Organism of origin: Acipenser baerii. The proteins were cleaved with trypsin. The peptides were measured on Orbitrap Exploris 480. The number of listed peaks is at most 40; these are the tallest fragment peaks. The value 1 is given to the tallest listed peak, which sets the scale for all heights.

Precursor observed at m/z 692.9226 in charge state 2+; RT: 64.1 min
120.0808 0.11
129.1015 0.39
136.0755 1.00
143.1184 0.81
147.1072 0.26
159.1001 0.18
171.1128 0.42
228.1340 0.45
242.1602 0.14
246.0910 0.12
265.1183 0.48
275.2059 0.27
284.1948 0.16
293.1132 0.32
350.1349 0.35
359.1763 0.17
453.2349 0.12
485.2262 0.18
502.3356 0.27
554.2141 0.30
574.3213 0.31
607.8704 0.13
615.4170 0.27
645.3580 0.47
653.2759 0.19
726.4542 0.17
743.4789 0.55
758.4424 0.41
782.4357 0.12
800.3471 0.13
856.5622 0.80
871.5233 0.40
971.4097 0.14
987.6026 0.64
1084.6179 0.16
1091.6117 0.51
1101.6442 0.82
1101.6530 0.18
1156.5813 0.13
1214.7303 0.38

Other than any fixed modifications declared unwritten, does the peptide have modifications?
None to report.

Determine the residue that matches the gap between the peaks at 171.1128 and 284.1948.
The two peaks differ by 113.0820; this matches leucine or isoleucine (L/I), residue mass 113.0841.

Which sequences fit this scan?
GILNMLQINIKK, probability 0.99

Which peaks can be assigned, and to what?
y2 +KK: 275.2059
y4 +NI: 502.3356
y5 +I: 615.4170
y6 +Q: 743.4789
y7 +L: 856.5622
y8 +M: 987.6026
y9 +N: 1101.6442
y10 +L: 1214.7303
y10^2: 607.8704
b2 +GI: 171.1128
b3 +L: 284.1948
y1-H2O: 129.1015
y6-NH3: 726.4542
y9-NH3: 1084.6179
a2: 143.1184
int. LN: 228.1340
int. NM: 246.0910
int. LNM: 359.1763
Probably mixed in: YEGYLLAGLQEK, 2+, precursor 692.36. Ions: b2 293.1132, b3 350.1349, y5 574.3213, y6 645.3580, y7 758.4424, y8 871.5233, y10 1091.6117